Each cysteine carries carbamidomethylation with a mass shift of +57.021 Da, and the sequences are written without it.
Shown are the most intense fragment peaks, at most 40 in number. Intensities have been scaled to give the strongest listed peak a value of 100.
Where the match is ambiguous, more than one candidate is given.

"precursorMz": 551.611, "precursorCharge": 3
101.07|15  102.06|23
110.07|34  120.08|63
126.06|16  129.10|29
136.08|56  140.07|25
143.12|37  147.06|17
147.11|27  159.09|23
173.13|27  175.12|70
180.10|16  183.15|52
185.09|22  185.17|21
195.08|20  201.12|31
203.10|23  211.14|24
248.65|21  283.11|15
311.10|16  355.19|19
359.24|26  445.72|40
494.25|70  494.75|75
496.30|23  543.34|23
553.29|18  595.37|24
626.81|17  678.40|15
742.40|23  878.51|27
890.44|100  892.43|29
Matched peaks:
y1 +R: 175.12
y3 +AL: 359.24
y4 +H: 496.30
y4 2+: 248.65
y5 +V: 595.37
y6 +M[+15.9949]: 742.40
y9 2+ +YSI: 553.29
y10 2+ +M[+15.9949]: 626.81
y6-CH4SO: 678.40
a1: 102.06
a2: 203.10
H immonium: 110.07
Y immonium: 136.08
Shortlist:
* ETGLM[+15.9949]YSIM[+15.9949]VHALR: secure, 99%
Modified residues: oxidation on M5 and oxidation on M9; Elemental formula: C71H117N19O22S2; Calculated mass: 1651.8062 Da; Share of listed intensity explained: 30%; Bond coverage: 7 of 13; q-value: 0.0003; Protein: DNA-dependent protein kinase catalytic subunit (PRKDC, P78527); Organism: Homo sapiens; Neutral mass: 1651.811 Da

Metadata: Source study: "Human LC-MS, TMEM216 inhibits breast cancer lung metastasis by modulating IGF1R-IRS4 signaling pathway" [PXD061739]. In terms of species, the sample is from Homo sapiens. Experimental condition: strain: 293FT; material: cells; genotype: Flag-TMEM216 expression; treatment: Flag pull-down, bait TMEM216; extract: anti-Flag affinity eluate, SDS-PAGE gel band. The proteins underwent trypsin digestion. Tandem mass spectra were obtained on Q Exactive by means of HCD fragmentation.